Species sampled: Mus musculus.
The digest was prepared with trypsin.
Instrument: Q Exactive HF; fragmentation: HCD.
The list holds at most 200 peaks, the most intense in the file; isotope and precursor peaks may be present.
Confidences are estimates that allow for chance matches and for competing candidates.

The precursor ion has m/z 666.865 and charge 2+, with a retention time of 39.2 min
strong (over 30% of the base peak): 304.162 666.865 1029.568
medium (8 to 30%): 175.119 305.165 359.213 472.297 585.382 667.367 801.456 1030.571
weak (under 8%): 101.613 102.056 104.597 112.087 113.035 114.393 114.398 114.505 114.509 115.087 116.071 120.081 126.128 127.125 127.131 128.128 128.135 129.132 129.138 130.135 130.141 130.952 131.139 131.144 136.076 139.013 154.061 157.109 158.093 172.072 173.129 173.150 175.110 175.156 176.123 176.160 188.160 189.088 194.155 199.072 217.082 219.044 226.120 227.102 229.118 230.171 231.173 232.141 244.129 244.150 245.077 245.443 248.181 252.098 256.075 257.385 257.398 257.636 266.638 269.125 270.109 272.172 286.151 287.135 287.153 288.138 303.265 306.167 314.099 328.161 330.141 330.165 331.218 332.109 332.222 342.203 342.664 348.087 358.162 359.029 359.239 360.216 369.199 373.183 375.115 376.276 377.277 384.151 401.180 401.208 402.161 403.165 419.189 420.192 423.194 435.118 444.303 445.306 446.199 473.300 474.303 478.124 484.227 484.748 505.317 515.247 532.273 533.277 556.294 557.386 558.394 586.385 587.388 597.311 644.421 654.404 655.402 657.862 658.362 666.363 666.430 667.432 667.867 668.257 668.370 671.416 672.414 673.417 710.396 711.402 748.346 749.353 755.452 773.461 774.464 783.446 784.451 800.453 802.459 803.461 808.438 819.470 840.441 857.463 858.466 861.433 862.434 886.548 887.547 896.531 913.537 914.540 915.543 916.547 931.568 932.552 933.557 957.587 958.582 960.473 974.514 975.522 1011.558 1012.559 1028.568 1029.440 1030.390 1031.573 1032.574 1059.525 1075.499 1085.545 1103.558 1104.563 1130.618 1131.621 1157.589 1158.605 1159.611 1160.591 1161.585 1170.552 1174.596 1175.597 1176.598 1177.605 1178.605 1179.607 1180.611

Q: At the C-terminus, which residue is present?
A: R, arginine.

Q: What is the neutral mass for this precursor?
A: Subtract 1.00728 from the m/z and multiply the result by 2: 1331.715 Da.

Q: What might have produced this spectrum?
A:
* [TMT6plex]-ELISELDER - 0.99

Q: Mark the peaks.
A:
m/z 304.162: y2
m/z 1029.568: b7
m/z 666.865: parent^2+
m/z 667.367: parent^2+ isotope
m/z 1030.571: b7 isotope
m/z 175.119: y1
m/z 801.456: b5
m/z 472.297: b2
m/z 585.382: b3
m/z 359.213: b1
m/z 305.165: y2 isotope
m/z 914.540: b6
m/z 667.867: parent^2+ 2nd isotope
m/z 130.135: reporter
m/z 230.171: cleaved tag
m/z 802.459: b5 isotope
m/z 419.189: y3
m/z 1031.573: b7 2nd isotope
m/z 672.414: b4
m/z 130.141: reporter
m/z 131.139: reporter
m/z 129.138: reporter
m/z 126.128: reporter
m/z 128.128: reporter
m/z 128.135: reporter
m/z 127.131: reporter
m/z 532.273: y4
m/z 127.125: reporter
m/z 129.132: reporter
m/z 586.385: b3 isotope
m/z 286.151: y2-H2O
m/z 773.461: a5
m/z 287.135: y2-NH3
m/z 915.543: b6 isotope
m/z 331.218: a1
m/z 783.446: b5-H2O
m/z 473.300: b2 isotope
m/z 444.303: a2
m/z 974.514: y8
m/z 1158.605: b8
m/z 402.161: y3-NH3
m/z 557.386: a3
m/z 217.082: int SE
m/z 861.433: y7
m/z 748.346: y6
m/z 673.417: b4 isotope
m/z 158.093: y1-NH3
m/z 360.216: b1 isotope
m/z 401.180: y3-H2O
m/z 245.077: int DE
m/z 1011.558: b7-H2O
m/z 102.056: imm(E)
m/z 654.404: b4-H2O
m/z 975.522: y8 isotope
m/z 803.461: b5 2nd isotope
m/z 886.548: a6
m/z 306.167: y2 2nd isotope
m/z 774.464: a5 isotope
m/z 533.277: y4 isotope
m/z 668.370: parent^2+ 3rd isotope
m/z 112.087: imm(R-NH3)
m/z 657.862: parent-H2O^2+
m/z 420.192: y3 isotope
m/z 658.362: parent-H2O^2+ isotope
m/z 1159.611: b8 isotope
m/z 784.451: b5-H2O isotope
m/z 199.072: int SE-H2O
m/z 445.306: a2 isotope
m/z 176.123: y1 isotope
m/z 916.547: b6 2nd isotope
m/z 1012.559: b7-H2O isotope
m/z 1032.574: b7 3rd isotope
m/z 862.434: y7 isotope
m/z 157.109: y1-H2O
m/z 287.153: y2-H2O isotope
m/z 330.165: int ISE
m/z 1131.621: a8 isotope
m/z 131.144: reporter
m/z 515.247: y4-NH3
m/z 644.421: a4
m/z 558.394: a3 isotope
m/z 189.088: int SE-CO
m/z 887.547: a6 isotope
m/z 896.531: b6-H2O
m/z 655.402: b4-H2O isotope
m/z 749.353: y6 isotope
m/z 403.165: y3-NH3 isotope
m/z 1130.618: a8
m/z 587.388: b3 2nd isotope
m/z 288.138: y2-NH3 isotope
m/z 229.118: int LD
m/z 358.162: int ELD
m/z 332.222: a1 isotope
m/z 231.173: cleaved tag isotope
m/z 266.638: y4^2+
m/z 474.303: b2 2nd isotope
m/z 257.636: y4-H2O^2+

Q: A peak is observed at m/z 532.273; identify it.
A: Identity of m/z 532.273: y4 - the last 4 residues (LDER), charge 1+.

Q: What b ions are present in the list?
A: b1, b2, b3, b4, b5, b6, b7 and b8.

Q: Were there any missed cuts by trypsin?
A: The peptide contains none.

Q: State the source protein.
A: Serine protease inhibitor A3K (Serpina3k, P07759), residues 193 to 201.